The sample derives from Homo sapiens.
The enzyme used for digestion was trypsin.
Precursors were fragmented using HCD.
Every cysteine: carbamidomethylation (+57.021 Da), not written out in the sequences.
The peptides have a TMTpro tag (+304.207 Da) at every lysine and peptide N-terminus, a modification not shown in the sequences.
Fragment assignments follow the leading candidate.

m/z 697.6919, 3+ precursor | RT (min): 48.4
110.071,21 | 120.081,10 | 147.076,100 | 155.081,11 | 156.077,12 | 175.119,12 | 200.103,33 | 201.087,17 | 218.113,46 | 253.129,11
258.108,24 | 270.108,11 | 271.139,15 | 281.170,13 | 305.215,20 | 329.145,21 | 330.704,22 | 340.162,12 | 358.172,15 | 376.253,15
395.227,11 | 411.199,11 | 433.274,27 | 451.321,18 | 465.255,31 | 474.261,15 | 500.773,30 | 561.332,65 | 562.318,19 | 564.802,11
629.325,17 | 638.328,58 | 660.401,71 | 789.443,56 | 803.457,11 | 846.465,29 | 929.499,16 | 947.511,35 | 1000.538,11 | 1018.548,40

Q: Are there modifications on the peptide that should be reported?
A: No reportable modification.

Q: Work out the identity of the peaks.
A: 147.076: y1; 218.113: y2; 433.274: b1; 561.332: b2; 660.401: b3; 789.443: b4; 846.465: b5; 947.511: b6; 1018.548: b7; 200.103: y2-18; 201.087: y2-17; 271.139: y3-18; 929.499: b6-18; 1000.538: b7-18; 258.108: int(QE); 329.145: int(AQE); 358.172: int(GTAQ); 305.215: cleaved tag

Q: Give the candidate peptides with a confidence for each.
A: QQVEGTAQEAVSAAGAAAQ
Reliability: 99%
Runners-up: none close

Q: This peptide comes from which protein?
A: Adipogenesis regulatory factor (ADIRF, Q15847), residues 11 to 29.

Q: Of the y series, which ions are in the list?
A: y1 and y2.

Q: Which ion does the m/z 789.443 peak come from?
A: You are looking at b4 at m/z 789.443, which corresponds to the first 4 residues (QQVE), charge 1+.